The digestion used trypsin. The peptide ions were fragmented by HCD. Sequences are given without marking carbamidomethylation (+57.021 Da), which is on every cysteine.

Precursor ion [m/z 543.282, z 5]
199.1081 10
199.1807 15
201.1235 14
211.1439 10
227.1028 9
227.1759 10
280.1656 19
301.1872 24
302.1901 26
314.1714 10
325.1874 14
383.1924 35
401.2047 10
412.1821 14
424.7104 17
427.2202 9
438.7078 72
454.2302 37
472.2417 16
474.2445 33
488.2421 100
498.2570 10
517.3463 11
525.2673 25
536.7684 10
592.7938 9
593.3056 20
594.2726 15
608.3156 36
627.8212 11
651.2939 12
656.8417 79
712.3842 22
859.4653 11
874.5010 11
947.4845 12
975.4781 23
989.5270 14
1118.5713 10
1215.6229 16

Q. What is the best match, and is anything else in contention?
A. GRGGEHGPQVPLSQPPEDELDRLTK
P(correct): 0.99
Other contenders: none

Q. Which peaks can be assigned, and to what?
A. 517.3463 is y4, 874.5010 is y7, 989.5270 is y8, 1118.5713 is y9, 1215.6229 is y10, 608.3156 is y10^2, 656.8417 is y11^2, 594.2726 is b6, 651.2939 is b7, 438.7078 is b9^2, 975.4781 is b10, 488.2421 is b10^2, 536.7684 is b11^2, 593.3056 is b12^2, 627.8212 is b13-H2O^2, 947.4845 is a10, 199.1081 is internal PE-CO, 201.1235 is internal LS, 211.1439 is internal PL, 227.1028 is internal PE, 325.1874 is internal PQV

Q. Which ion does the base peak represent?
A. The ion b10^2 gives the peak at m/z 488.2421; it corresponds to the first 10 residues (GRGGEHGPQV), charge 2+.

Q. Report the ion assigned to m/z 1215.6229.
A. The m/z 1215.6229 peak is y10, meaning the last 10 residues (PEDELDRLTK), charge 1+.